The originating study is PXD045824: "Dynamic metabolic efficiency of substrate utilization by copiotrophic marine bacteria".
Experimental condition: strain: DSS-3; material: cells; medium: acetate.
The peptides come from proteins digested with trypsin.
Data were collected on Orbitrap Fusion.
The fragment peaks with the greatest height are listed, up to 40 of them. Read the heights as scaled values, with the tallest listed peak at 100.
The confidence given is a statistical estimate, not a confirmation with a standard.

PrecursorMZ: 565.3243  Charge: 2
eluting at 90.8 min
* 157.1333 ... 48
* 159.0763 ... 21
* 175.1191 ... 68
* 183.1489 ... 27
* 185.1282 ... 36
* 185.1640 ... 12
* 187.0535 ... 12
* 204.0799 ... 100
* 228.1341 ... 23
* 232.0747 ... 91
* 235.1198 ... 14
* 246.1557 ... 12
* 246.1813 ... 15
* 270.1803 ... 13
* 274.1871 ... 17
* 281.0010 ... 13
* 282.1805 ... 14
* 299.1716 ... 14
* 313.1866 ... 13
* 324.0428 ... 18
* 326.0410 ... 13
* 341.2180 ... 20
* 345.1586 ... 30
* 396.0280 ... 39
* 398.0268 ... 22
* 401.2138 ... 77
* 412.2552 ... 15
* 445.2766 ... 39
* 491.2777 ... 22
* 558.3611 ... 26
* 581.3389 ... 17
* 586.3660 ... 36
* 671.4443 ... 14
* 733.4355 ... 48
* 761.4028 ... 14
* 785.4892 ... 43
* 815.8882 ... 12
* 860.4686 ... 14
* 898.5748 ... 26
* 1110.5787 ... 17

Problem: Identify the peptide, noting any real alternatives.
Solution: C[Carbamidomethyl]AINLLAQVK, near certain

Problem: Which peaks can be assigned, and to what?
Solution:
* 246.1813 = y2
* 445.2766 = y4
* 558.3611 = y5
* 671.4443 = y6
* 785.4892 = y7
* 898.5748 = y8
* 232.0747 = b2
* 345.1586 = b3
* 204.0799 = a2
* 299.1716 = int. AIN
* 313.1866 = int. LAQ
* 341.2180 = int. INL
* 412.2552 = int. AINL

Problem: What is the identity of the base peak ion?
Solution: The identity of the m/z 204.0799 peak is a2: the first 2 residues (CA), charge 1+, minus CO.

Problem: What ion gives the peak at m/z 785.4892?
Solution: m/z: 785.4892 | Ion: y7 | Description: the last 7 residues (NLLAQVK), charge 1+

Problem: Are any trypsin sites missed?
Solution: None.

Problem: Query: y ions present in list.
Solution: y2, y4, y5, y6, y7 and y8.